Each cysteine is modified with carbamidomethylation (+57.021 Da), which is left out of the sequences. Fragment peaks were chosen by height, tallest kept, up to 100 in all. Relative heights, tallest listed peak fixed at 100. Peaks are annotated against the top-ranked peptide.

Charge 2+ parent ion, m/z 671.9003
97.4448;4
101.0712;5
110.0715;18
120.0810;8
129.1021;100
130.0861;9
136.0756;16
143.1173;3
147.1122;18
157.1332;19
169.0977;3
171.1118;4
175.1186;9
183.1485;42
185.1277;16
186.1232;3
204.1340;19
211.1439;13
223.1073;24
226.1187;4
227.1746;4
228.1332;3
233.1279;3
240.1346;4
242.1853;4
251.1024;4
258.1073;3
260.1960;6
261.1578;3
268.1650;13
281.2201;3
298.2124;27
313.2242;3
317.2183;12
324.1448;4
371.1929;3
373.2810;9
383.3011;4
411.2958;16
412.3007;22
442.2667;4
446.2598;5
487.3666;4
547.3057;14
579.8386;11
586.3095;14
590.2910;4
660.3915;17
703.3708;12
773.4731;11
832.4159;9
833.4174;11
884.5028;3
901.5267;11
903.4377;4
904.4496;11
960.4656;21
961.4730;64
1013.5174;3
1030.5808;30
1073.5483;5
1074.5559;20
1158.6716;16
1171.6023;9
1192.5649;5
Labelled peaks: 147.1122 -> y1 +K | 204.1340 -> y2 +G | 317.2183 -> y3 +L | 446.2598 -> y4 +E | 547.3057 -> y5 +T | 660.3915 -> y6 +L | 773.4731 -> y7 +L | 901.5267 -> y8 +Q | 1030.5808 -> y9 +E | 1158.6716 -> y10 +K | 579.8386 -> y10²⁺ | 185.1277 -> b2 +AL | 313.2242 -> b3 +K | 442.2667 -> b4 +E | 129.1021 -> y1-H2O | 130.0861 -> y1-NH3 | 186.1232 -> y2-H2O | 884.5028 -> y8-NH3 | 157.1332 -> a2 | 371.1929 -> EQL internal | 101.0712 -> imm Q
Candidate peptides:
1. ALKEQLLTELGK [99%]
PTMs: none | Chemical formula: C60H107N15O19 | Mass error: -0.5 ppm | Explained intensity: 41% | Backbone bonds with an ion: 10 of 11 | Neutral mass: 1341.786 Da | Residues the ladder does not order: A1-L2

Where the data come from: Peptides were produced with trypsin as the protease. The spectra were recorded on Q Exactive Plus.